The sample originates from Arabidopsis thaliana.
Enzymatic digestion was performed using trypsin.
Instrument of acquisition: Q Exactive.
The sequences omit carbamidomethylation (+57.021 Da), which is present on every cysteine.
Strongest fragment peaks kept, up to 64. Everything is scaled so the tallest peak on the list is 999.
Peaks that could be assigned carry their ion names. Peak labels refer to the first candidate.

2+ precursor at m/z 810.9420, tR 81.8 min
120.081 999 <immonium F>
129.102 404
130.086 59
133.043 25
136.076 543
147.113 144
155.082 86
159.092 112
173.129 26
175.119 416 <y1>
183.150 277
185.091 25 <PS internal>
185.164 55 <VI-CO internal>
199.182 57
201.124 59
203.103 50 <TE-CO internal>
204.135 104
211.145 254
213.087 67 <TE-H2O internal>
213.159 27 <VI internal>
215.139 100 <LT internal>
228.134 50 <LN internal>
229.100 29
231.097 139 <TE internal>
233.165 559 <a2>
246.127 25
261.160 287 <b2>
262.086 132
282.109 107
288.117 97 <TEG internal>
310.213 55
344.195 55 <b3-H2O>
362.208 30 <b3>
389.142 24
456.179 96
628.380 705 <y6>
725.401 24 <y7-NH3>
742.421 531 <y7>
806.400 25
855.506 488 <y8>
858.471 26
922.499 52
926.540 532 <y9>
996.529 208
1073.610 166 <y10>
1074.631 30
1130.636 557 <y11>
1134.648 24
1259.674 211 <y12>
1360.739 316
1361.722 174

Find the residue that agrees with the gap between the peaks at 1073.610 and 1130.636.
The difference is 57.026, which corresponds to glycine (G), residue mass 57.021.

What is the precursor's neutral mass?
1619.869 Da, i.e. (m/z − 1.00728) × 2.

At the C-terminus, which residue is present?
Arginine, i.e. R.

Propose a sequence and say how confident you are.
#1 FLTEGFALNPSGVIR (prob. 0.99)

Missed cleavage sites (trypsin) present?
No missed sites.

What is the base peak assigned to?
That's immonium F at m/z 120.081, in other words the immonium ion of phenylalanine.

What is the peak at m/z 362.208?
m/z 362.208, ion b3, the first 3 residues (FLT), charge 1+.

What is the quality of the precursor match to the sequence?
The m/z should be 810.9408 in theory, so the error is +1.4 ppm.